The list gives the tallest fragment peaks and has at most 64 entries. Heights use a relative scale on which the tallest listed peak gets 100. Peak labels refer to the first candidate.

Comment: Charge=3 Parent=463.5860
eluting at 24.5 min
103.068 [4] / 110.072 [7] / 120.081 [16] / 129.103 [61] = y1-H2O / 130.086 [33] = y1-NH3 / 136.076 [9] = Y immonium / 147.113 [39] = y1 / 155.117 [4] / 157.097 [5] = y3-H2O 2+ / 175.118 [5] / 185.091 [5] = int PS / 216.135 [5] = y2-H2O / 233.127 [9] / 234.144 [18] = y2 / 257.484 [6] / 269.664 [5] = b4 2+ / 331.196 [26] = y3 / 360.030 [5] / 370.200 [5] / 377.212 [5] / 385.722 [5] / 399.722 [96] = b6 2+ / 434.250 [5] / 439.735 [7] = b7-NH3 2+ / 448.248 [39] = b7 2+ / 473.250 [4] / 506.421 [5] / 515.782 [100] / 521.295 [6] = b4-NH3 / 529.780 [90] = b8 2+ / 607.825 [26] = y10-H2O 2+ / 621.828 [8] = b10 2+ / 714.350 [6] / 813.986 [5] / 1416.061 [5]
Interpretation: RRPQPYPYPSK
Est. probability: 99%
Formula: C64H97N19O16
Monoisotopic mass: 1387.7361 Da
Share of listed intensity explained: 71%
Bond coverage: 6 of 10
Neutral mass: 1387.736 Da
Order not fixed by the main ion series: R1-Q4, P5-Y6

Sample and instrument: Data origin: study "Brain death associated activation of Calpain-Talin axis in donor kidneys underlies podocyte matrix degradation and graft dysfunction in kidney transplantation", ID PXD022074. Sample from Homo sapiens. The sample: run type: fraction series; material: kidney cortex biopsy, pooled; fraction: gel slice 17. The peptides come from proteins digested with trypsin. Instrument = Q Exactive HF.